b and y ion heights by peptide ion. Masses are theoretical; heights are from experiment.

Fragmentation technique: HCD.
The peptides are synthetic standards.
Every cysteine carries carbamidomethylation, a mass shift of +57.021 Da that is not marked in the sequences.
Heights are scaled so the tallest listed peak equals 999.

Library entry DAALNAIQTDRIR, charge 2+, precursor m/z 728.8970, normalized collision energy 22
175.119 94 y1
258.108 53 b3
371.193 30 b4
444.304 329 y3
486.783 25 y8^2
556.273 45 b6
600.346 22 y10^2
669.357 38 b7
671.383 999 y12^2
1013.490 90 b10
1282.675 56 b12

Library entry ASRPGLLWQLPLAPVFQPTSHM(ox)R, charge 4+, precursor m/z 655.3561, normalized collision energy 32
175.119 45 y1
291.672 6 b6^2
315.178 118 b3
322.154 27 y2
324.150 7 y5^2
348.214 59 b7^2
372.677 135 y6^2
405.869 27 y10^3
429.549 8 y11^3
436.706 12 y7^2
441.253 388 b8^2
459.213 40 y3
469.252 17 b5
499.594 146 y13^3
505.283 557 b9^2
510.240 122 y8^2
537.289 17 y14^3
546.245 61 y4
559.774 38 y9^2
561.825 339 b10^2
582.336 239 b6
608.301 968 y10^2
610.351 36 b11^2
643.819 521 y11^2
647.293 45 y5
666.893 9 b12^2
695.420 999 b7
700.361 75 y12^2
702.411 19 b13^2
717.391 153 y18^3
744.346 748 y6
748.888 969 y13^2
805.430 128 y14^2
869.459 18 y15^2
872.404 134 y7
881.499 281 b8
1009.558 494 b9
1019.473 170 y8
1118.541 41 y9
1122.642 218 b10
1152.620 119 y20^2
1215.594 335 y10
1222.649 35 b22^2
1286.631 51 y11
1399.715 10 y12
1403.816 8 b13
1496.768 19 y13

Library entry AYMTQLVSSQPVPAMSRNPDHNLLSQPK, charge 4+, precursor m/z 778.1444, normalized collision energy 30
147.113 10 y1
235.108 183 b2
244.166 84 y2
366.148 41 b3
372.224 6 y3
459.256 42 y4
467.196 48 b4
468.767 10 y8^2
572.340 22 y5
595.254 31 b5
602.309 165 y16^3
667.683 45 y18^3
685.424 21 y6
708.339 80 b6
710.369 8 y19^3
739.380 21 y20^3
753.395 25 y13^2
768.390 10 y21^3
799.467 29 y7
801.413 35 y22^3
807.407 37 b7
818.915 33 y14^2
854.433 42 y15^2
894.439 97 b8
902.960 999 y16^2
936.526 73 y8
952.494 68 y17^2
1001.020 792 y18^2
1065.050 33 y19^2
1108.566 61 y20^2
1109.530 29 b10
1148.606 10 y10
1152.082 170 y21^2
1201.616 61 y22^2

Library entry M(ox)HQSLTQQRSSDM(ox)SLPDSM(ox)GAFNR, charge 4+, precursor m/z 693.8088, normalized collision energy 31
175.119 67 y1
285.102 230 b2
289.162 25 y2
307.142 51 b5^2
357.666 56 b6^2
413.160 93 b3
436.230 124 y3
485.724 21 b8^2
500.192 58 b4
505.722 989 y9^2
507.267 63 y4
521.561 44 b13^3
550.572 61 b14^3
562.264 30 y10^2
563.775 52 b9^2
564.289 411 y5
607.291 57 b10^2
613.276 103 b5
650.807 47 b11^2
708.320 414 b12^2
711.324 62 y6
714.324 53 b6
781.838 327 b13^2
798.356 197 y7
825.354 741 b14^2
842.383 79 b7
881.896 210 b15^2
913.383 145 y8
987.936 29 b17^2
1010.436 999 y9

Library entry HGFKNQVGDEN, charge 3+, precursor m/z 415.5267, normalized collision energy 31
133.061 999 y1
195.088 234 b2
292.651 48 b5^2
342.156 167 b3
356.680 155 b6^2
406.214 172 b7^2
434.725 93 b8^2
470.251 62 b4
492.238 980 b9^2
525.746 60 y9^2
556.760 140 b10^2
712.353 156 b6

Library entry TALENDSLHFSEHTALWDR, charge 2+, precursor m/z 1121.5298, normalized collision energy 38
173.092 540 b2
175.119 999 y1
286.176 225 b3
290.146 172 y2
415.219 62 b4
476.225 282 y3
589.309 170 y4
660.346 271 y5
699.831 84 y11^2
761.394 356 y6
898.453 551 y7
981.464 149 b9
1027.496 249 y8
1114.528 660 y9
1261.596 661 y10
1398.655 454 y11

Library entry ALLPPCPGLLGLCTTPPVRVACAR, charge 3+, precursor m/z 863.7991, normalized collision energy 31
175.119 153 y1
185.128 999 b2
298.213 232 b3
395.265 44 b4
513.287 84 y9^2
614.335 56 y11^2
652.349 66 b6
694.350 113 y12^2
732.393 151 y6
779.403 321 y14^2
835.945 230 y15^2
920.998 116 y17^2
969.524 877 y18^2
1049.540 169 y19^2
1098.066 527 y20^2
1203.134 51 y22^2

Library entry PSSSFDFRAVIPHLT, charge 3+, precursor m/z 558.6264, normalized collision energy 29
120.066 78 y1
185.092 337 b2
233.150 244 y2
272.124 60 b3
370.208 68 y3
453.780 34 y8^2
467.261 573 y4
498.233 128 b9^2
527.314 863 y9^2
547.767 400 b10^2
580.345 66 y5
604.309 999 b11^2
621.251 512 b6
652.835 514 b12^2
658.362 114 y11^2
701.878 114 y12^2
721.365 368 b13^2
745.394 559 y13^2
788.910 796 y14^2
1094.526 64 b10
1207.611 164 b11